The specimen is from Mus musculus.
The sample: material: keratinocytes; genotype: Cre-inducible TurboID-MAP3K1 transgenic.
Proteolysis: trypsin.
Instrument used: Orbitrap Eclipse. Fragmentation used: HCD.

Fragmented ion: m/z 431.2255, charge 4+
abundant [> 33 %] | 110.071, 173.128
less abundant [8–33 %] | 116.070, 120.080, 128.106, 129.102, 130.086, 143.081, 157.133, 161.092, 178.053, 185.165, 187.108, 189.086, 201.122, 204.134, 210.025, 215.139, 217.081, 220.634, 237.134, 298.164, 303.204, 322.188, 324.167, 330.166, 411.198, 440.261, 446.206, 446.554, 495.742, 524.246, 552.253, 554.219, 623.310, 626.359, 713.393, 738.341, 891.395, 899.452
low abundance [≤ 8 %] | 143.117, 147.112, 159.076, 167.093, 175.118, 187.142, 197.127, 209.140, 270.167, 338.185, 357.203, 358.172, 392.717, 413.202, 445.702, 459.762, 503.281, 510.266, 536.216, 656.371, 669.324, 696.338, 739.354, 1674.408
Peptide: TVAIHSDVDASSVH[Carbamidomethyl]VK (prob. 0.50) or TVAIHSDVDASSVHVK[Carbamidomethyl] (prob. 0.05)
The fragments leave the site open.
Assigned peaks, taking the likeliest candidate: 110.071 (imm. H), 129.102 (y1-H2O), 130.086 (y1-NH3), 147.112 (y1), 173.128 (a2), 201.122 (b2), 220.634 (y3 2+), 270.167 (y4 2+), 322.188 (AIH internal), 357.203 (y6 2+), 392.717 (y7 2+), 440.261 (y3), 446.554 (y12 3+), 626.359 (y5), 669.324 (y12 2+), 713.393 (y6), 899.452 (y8)